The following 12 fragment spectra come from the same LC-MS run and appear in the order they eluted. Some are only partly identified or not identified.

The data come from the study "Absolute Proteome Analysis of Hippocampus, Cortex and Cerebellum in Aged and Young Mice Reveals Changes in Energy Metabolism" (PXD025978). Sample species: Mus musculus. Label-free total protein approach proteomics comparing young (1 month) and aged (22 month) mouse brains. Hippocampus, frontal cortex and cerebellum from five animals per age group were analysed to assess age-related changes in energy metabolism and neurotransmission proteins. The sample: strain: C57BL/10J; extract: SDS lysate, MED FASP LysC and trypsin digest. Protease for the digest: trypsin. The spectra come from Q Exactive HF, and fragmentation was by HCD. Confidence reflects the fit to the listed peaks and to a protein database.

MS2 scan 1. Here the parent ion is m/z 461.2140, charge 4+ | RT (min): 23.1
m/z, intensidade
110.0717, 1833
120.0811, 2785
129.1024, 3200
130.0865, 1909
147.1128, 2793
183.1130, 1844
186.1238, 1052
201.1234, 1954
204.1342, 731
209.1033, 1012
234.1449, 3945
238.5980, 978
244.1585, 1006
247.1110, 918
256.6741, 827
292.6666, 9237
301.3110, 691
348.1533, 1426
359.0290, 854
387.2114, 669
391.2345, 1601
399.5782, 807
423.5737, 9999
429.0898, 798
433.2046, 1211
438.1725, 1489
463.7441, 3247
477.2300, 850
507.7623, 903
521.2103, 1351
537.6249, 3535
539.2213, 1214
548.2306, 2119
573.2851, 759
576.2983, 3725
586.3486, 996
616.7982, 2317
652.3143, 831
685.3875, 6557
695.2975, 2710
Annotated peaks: 147.1128 y1 | 507.7623 y9^2 | 573.2851 y10^2 | 616.7982 y11^2 | 652.3143 y12^2 | 209.1033 b2 | 438.1725 b4 | 539.2213 b5 | 129.1024 y1-H2O | 130.0865 y1-NH3 | 521.2103 b5-H2O | 110.0717 immonium H
Proposed peptides: {"HANN[+0.9840]TASMHRAAESCIK": 0.45, "HAN[+0.9840]NTASMHRAAESCIK": 0.40}
The peaks do not settle the modification site.
Protein match: Cannabinoid receptor 1 (Cnr1, P47746)
Position in protein: 436-452
Organism: Mus musculus

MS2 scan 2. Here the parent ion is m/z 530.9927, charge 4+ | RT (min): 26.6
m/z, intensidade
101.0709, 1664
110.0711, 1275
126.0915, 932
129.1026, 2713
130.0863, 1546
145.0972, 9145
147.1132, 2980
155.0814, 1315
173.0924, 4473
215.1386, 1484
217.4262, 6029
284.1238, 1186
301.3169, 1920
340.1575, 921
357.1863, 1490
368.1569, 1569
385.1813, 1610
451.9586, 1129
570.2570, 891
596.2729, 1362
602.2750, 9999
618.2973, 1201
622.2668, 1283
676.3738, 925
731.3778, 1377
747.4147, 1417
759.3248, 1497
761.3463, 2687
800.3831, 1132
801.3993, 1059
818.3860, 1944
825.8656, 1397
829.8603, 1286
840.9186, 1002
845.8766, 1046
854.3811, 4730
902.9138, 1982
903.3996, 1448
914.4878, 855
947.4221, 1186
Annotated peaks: 147.1132 y1 | 622.2668 y6 | 759.3248 y7 | 761.3463 y14^2 | 825.8656 y15^2 | 854.3811 y16^2 | 902.9138 y17^2 | 602.2750 y17^3 | 173.0924 b2 | 129.1026 y1-H2O | 130.0863 y1-NH3 | 845.8766 y16-NH3^2 | 155.0814 b2-H2O | 145.0972 a2 | 284.1238 internal PGE | 110.0711 immonium H
Proposed peptides: {"TAGSPGETAFRATDHGSESDK": 0.90}
Precursor error: +0.5 ppm

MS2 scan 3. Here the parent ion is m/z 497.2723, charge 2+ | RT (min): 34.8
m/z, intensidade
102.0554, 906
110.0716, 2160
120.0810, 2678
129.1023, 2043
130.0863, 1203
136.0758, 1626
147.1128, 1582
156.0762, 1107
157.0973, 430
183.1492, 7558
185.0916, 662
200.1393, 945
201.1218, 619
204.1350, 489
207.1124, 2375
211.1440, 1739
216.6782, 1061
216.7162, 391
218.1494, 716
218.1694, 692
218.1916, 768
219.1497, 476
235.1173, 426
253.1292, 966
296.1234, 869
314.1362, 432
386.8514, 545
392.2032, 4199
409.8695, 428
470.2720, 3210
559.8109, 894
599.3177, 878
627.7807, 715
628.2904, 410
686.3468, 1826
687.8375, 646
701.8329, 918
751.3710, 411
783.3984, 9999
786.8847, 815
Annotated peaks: 470.2720 y4 | 599.3177 y5 | 686.3468 y6 | 783.3984 y7 | 392.2032 y7^2 | 211.1440 b2 | 183.1492 a2 | 157.0973 internal PS-CO | 185.0916 internal PS | 296.1234 internal PSE-H2O | 314.1362 internal PSE | 102.0554 immonium E
Proposed peptides: {"PIPSEPTPR": 0.99}
Precursor error: +1.0 ppm
Protein match: Zinc finger RNA binding protein 2 (Zfr2, E9Q5M4)
Position in protein: 289-297
Organism: Mus musculus

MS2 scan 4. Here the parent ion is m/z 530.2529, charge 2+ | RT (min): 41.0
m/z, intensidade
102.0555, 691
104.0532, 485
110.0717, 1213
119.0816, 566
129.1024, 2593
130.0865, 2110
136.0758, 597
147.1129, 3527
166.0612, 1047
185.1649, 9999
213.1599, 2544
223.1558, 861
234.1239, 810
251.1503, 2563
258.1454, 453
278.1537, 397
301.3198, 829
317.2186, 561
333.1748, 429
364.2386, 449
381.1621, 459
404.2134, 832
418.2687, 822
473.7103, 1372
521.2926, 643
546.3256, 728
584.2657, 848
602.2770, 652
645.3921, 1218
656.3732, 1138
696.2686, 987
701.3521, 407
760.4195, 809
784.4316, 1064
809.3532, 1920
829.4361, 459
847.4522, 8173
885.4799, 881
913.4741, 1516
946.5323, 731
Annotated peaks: 147.1129 y1 | 278.1537 y2 | 381.1621 y3 | 696.2686 y6 | 809.3532 y7 | 473.7103 y8^2 | 251.1503 b2 | 364.2386 b3 | 129.1024 y1-H2O | 130.0865 y1-NH3 | 223.1558 a2 | 102.0555 immonium E | 104.0532 immonium M | 110.0717 immonium H
Proposed peptides: {"LHLAEDCMK": 0.99}
Precursor error: +2.2 ppm
Protein match: Syntaxin-binding protein 1 (Stxbp1, O08599)
Position in protein: 348-356
Organism: Mus musculus

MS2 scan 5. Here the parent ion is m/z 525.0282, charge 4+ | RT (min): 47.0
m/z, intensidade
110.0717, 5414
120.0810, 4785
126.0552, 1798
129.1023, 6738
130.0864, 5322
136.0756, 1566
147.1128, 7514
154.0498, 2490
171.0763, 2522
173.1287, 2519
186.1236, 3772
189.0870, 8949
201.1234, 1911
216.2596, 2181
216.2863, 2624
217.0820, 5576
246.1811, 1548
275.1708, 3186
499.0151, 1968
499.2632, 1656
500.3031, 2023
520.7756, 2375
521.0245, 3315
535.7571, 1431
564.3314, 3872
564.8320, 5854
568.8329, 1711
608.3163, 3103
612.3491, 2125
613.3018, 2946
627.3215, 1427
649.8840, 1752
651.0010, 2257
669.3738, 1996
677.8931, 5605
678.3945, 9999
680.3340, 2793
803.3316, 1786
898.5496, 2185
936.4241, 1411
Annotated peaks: 147.1128 y1 | 275.1708 y3 | 500.3031 y9^2 | 568.8329 y10^2 | 612.3491 y11^2 | 669.3738 y12^2 | 613.3018 b5 | 608.3163 b15^3 | 627.3215 b16^3 | 651.0010 b17^3 | 129.1023 y1-H2O | 130.0864 y1-NH3 | 201.1234 y2-NH3 | 186.1236 a2 | 520.7756 precursor-NH3^4 | 499.2632 internal VRDQ | 110.0717 immonium H | 120.0810 immonium F | 521.0245 precursor-NH3^4 13C
Proposed peptides: {"NVRDQFNSHIQLVRN[+0.9840]GAK": 0.85}
Precursor error: -1.8 ppm
Protein match: RING finger protein 214 (Rnf214, Q8BFU3)
Position in protein: 410-427
Organism: Mus musculus

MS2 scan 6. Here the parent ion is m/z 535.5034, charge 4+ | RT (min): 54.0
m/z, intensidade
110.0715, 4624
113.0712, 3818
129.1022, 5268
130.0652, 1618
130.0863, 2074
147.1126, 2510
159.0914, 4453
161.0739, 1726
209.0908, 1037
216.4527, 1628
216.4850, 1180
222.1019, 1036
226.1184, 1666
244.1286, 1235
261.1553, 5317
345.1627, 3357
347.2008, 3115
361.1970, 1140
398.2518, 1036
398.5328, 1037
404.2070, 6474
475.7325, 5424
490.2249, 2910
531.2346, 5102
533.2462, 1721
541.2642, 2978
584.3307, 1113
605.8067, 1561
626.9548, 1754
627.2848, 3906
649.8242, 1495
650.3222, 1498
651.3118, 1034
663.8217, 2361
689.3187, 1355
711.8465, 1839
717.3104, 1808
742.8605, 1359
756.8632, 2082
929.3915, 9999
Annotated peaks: 147.1126 y1 | 261.1553 y3 | 533.2462 b10^2 | 626.9548 b19^3 | 129.1022 y1-H2O | 130.0863 y1-NH3 | 244.1286 y3-NH3 | 717.3104 y8-NH3 | 161.0739 a2 | 627.2848 b19^3 13C
Proposed peptides: {"MGRGAGREYSPAATTAEN[+0.9840]GGGK": 0.30}

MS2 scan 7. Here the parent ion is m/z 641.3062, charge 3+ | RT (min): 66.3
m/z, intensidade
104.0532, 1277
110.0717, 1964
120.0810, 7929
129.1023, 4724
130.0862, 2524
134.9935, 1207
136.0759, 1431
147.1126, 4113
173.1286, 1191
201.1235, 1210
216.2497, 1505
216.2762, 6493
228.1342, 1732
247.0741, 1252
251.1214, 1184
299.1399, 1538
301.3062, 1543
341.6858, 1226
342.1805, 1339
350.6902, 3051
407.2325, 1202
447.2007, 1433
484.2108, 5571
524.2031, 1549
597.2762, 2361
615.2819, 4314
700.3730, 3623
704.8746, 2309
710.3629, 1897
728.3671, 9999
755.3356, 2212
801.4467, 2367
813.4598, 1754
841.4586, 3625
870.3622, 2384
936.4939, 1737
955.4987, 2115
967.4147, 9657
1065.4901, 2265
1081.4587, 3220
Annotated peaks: 147.1126 y1 | 755.3356 y5 | 870.3622 y6 | 967.4147 y7 | 484.2108 y7^2 | 1081.4587 y8 | 615.2819 b5 | 728.3671 b6 | 841.4586 b7 | 955.4987 b8 | 129.1023 y1-H2O | 130.0862 y1-NH3 | 597.2762 b5-H2O | 299.1399 b5-H2O^2 | 710.3629 b6-H2O | 700.3730 a6 | 813.4598 a7 | 173.1286 internal SI-CO | 201.1235 internal SI | 228.1342 internal IN | 120.0810 immonium F
Proposed peptides: {"ENRQSIINPDW[+31.9898]NFEK": 0.85}
Precursor error: +0.1 ppm
Protein match: Vesicle-fusing ATPase (Nsf, P46460)
Position in protein: 203-217
Organism: Mus musculus

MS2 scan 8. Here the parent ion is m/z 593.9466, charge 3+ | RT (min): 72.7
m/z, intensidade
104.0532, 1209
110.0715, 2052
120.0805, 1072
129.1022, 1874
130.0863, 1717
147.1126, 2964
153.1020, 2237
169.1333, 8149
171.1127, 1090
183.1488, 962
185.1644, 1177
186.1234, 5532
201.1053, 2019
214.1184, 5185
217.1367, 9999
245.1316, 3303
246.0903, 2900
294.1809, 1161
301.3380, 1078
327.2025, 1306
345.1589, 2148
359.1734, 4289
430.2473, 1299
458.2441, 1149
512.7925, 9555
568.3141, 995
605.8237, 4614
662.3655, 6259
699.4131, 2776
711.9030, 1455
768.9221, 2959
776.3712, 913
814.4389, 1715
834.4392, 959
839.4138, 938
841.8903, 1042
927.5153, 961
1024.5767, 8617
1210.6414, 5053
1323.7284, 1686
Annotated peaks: 147.1126 y1 | 294.1809 y2 | 839.4138 y7 | 776.3712 y13^2 | 841.8903 y14^2 | 129.1022 y1-H2O | 130.0863 y1-NH3 | 201.1053 a2 | 104.0532 immonium M | 110.0715 immonium H | 120.0805 immonium F
Proposed peptides: {"PMDEALHFGHHDVFK": 0.85}
Precursor error: -1.1 ppm
Protein match: Glutaminase kidney isoform, mitochondrial (Gls, D3Z7P3)
Position in protein: 628-642
Organism: Mus musculus

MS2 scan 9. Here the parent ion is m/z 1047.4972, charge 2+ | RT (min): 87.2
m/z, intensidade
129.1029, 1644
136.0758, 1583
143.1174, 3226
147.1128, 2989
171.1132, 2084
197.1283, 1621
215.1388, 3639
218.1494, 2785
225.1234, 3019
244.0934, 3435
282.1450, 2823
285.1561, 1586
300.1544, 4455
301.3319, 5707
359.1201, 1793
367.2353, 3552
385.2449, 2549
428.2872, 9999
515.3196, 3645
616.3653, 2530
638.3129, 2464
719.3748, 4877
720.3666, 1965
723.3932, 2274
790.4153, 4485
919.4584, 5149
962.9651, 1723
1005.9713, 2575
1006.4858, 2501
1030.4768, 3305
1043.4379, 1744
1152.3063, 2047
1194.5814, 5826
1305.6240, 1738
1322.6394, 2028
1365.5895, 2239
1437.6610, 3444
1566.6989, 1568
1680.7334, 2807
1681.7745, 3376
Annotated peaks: 147.1128 y1 | 218.1494 y2 | 428.2872 y4 | 515.3196 y5 | 616.3653 y6 | 719.3748 y7 | 790.4153 y8 | 919.4584 y9 | 1194.5814 y11 | 1322.6394 y12 | 1437.6610 y13 | 1566.6989 y14 | 1680.7334 y15 | 300.1544 b3 | 129.1029 y1-H2O | 1030.4768 y10-NH3 | 1305.6240 y12-NH3 | 225.1234 b2-H2O | 282.1450 b3-H2O | 638.3129 b6-H2O | 215.1388 a2 | 143.1174 internal IG-CO | 171.1132 internal IG | 244.0934 internal NE | 285.1561 internal GIN | 359.1201 internal NED
Proposed peptides: {"EIGINEDQFQEACTSPLAK via the M+1 peak": 0.99}
Protein match: Cilia- and flagella-associated protein 36 (Cfap36, Q8C6E0)
Position in protein: 71-89
Organism: Mus musculus

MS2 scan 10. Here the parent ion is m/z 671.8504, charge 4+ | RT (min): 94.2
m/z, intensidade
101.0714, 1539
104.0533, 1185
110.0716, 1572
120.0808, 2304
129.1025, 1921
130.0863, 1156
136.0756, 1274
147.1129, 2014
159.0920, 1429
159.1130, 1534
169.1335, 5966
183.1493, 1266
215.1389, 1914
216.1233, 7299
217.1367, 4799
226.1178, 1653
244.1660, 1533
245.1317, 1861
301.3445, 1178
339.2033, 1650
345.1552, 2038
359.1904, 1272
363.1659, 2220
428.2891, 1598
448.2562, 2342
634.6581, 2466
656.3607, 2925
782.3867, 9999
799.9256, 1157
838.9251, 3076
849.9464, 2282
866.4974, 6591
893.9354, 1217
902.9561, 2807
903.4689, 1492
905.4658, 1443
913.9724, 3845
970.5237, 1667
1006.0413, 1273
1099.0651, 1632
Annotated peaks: 147.1129 y1 | 428.2891 y4 | 849.9464 y15^2 | 913.9724 y16^2 | 970.5237 y17^2 | 1006.0413 y18^2 | 1099.0651 y20^2 | 245.1317 b2 | 129.1025 y1-H2O | 130.0863 y1-NH3 | 905.4658 y16-NH3^2 | 217.1367 a2 | 339.2033 internal QPL | 101.0714 immonium Q | 104.0533 immonium M | 110.0716 immonium H | 120.0808 immonium F
Proposed peptides: {"LMELDAAIQTFSERHSQLGQPLAK via the M+1 peak": 0.90}
Protein match: Nesprin-1 (Syne1, Q6ZWR6)
Position in protein: 5474-5497
Organism: Mus musculus

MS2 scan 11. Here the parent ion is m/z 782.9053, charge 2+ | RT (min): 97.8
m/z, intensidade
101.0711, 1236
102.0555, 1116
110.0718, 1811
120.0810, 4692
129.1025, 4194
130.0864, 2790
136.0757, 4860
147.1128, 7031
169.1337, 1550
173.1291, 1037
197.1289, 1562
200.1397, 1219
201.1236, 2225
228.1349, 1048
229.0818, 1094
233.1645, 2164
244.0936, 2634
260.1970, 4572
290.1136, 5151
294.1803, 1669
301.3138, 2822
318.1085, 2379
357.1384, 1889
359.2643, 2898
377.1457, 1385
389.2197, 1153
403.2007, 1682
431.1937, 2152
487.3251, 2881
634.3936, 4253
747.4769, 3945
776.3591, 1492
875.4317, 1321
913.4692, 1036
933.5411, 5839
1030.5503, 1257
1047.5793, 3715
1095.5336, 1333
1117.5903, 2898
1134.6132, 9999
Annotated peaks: 147.1128 y1 | 260.1970 y2 | 359.2643 y3 | 487.3251 y4 | 634.3936 y5 | 747.4769 y6 | 933.5411 y8 | 1047.5793 y9 | 1134.6132 y10 | 318.1085 b3 | 431.1937 b4 | 129.1025 y1-H2O | 130.0864 y1-NH3 | 1030.5503 y9-NH3 | 1117.5903 y10-NH3 | 290.1136 a3 | 403.2007 a4 | 173.1291 internal IS-CO | 200.1397 internal QV-CO | 201.1236 internal IS | 228.1349 internal QV | 389.2197 internal LFQ | 101.0711 immonium Q | 102.0555 immonium E | 120.0810 immonium F | 136.0757 immonium Y
Proposed peptides: {"D[-18.0106]GYISNGELFQVLK": 0.85}
Precursor error: +1.7 ppm
Protein match: Calcineurin subunit B type 1 (Ppp3r1, Q63810)
Position in protein: 104-117
Organism: Mus musculus

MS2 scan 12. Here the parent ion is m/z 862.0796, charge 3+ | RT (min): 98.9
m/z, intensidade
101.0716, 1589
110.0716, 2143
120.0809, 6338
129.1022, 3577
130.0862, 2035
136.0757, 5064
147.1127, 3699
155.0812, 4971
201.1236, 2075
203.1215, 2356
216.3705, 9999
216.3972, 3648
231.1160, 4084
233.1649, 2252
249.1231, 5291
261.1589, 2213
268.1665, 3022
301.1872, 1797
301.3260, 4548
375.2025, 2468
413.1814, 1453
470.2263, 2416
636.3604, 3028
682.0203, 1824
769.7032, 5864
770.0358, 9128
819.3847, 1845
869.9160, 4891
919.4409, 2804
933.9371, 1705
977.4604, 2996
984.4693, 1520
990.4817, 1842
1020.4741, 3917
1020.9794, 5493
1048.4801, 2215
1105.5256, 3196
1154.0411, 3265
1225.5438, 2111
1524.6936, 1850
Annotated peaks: 147.1127 y1 | 1225.5438 y11 | 1524.6936 y14 | 819.3847 y15^2 | 869.9160 y16^2 | 919.4409 y17^2 | 1020.4741 y19^2 | 1105.5256 y21^2 | 1154.0411 y22^2 | 769.7032 y22^3 | 129.1022 y1-H2O | 130.0862 y1-NH3 | 990.4817 y9-NH3 | 413.1814 b4-H2O | 249.1231 a2 | 268.1665 internal PGL | 470.2263 internal PGLSD | 120.0809 immonium F | 770.0358 y22^3 13C | 1020.9794 y19^2 13C
Proposed peptides: {"EFPGLSDVTIAEVDCTAERNVCSK via the M+1 peak": 0.90}
Protein match: Thioredoxin domain-containing protein 5 (Txndc5, Q91W90)
Position in protein: 352-375
Organism: Mus musculus